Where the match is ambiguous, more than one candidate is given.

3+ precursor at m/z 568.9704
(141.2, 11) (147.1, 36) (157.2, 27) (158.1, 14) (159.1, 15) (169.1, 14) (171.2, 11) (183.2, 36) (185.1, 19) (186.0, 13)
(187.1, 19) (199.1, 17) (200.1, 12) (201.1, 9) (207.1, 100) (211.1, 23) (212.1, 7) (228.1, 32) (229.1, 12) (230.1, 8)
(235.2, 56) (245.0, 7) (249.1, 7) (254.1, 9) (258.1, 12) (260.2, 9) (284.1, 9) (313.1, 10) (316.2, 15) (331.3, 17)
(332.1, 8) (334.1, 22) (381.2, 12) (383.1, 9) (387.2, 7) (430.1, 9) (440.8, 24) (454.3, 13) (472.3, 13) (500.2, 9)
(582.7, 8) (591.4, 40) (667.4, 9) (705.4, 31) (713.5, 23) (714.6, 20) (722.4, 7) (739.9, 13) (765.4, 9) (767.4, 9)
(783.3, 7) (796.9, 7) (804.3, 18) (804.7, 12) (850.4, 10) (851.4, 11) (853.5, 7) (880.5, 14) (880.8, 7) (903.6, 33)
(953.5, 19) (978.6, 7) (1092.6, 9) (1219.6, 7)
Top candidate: LNADEALQHPWVALK 99%
PTMs: none | Formula: C78H121N21O22 | Monoisotopic mass: 1703.8995 Da | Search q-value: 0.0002 | Species: Prymnesium parvum | Neutral mass: 1703.889 Da | Residues the ladder does not order: A3-L7, P10-W11
Annotation: y1 at 147.1 | immonium W at 159.1 | b2-NH3 at 211.1 | b2 at 228.1 | y2 at 260.2 | y3 at 331.3 | y4 at 430.1 | y6 at 713.5 | y13++ at 739.9 | y14++ at 796.9 | y7 at 850.4 | y8 at 978.6

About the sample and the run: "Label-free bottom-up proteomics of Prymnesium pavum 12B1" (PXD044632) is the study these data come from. Species sampled: Prymnesium parvum. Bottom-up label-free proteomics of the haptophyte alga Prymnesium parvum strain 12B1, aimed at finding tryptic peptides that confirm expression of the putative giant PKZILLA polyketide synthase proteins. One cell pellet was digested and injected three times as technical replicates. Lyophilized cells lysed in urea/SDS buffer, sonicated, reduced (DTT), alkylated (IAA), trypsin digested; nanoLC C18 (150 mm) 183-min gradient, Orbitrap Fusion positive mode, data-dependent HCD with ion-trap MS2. Sample details: strain: 12B1; material: lyophilized cell pellet; extract: tryptic peptides (urea/SDS lysate). The peptides come from proteins digested with trypsin. Peptides were fragmented with HCD and the spectra were recorded on Orbitrap Fusion. Fragments were measured at unit resolution, so match them within 0.5 m/z.